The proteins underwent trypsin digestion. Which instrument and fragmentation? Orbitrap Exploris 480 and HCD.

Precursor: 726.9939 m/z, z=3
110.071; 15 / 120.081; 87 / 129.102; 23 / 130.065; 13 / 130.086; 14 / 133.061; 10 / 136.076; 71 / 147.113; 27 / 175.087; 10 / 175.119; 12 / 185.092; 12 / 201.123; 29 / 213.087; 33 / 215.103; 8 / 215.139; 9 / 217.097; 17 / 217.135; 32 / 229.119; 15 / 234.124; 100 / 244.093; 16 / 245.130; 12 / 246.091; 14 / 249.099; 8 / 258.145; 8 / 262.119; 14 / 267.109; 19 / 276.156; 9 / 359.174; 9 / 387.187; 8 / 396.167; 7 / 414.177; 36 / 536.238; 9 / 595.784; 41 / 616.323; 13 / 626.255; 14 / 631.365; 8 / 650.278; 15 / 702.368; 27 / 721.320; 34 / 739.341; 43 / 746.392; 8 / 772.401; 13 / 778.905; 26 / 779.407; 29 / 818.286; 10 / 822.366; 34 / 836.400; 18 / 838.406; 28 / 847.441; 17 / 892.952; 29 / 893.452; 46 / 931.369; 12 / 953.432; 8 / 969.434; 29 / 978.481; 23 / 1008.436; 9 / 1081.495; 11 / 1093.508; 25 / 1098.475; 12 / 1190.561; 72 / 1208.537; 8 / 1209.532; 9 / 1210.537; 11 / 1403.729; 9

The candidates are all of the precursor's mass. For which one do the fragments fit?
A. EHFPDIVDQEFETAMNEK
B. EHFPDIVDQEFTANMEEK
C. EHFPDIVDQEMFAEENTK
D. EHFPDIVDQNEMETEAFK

Selected: B, EHFPDIVDQEFTANMEEK. Per candidate, the matched b and y ions number 13 for A, 16 for B, 11 for C and 9 for D.

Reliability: near certain, 99%
Peaks accounted for: 147.113 = y1; 276.156 = y2; 536.238 = y4; 650.278 = y5; 721.320 = y6; 822.366 = y7; 969.434 = y8; 1098.475 = y9; 267.109 = b2; 414.177 = b3; 626.255 = b5; 739.341 = b6; 838.406 = b7; 953.432 = b8; 1081.495 = b9; 1210.537 = b10; 129.102 = y1-H2O; 130.086 = y1-NH3; 258.145 = y2-H2O; 387.187 = y3-H2O; 249.099 = b2-H2O; 396.167 = b3-H2O; 110.071 = immonium H; 120.081 = immonium F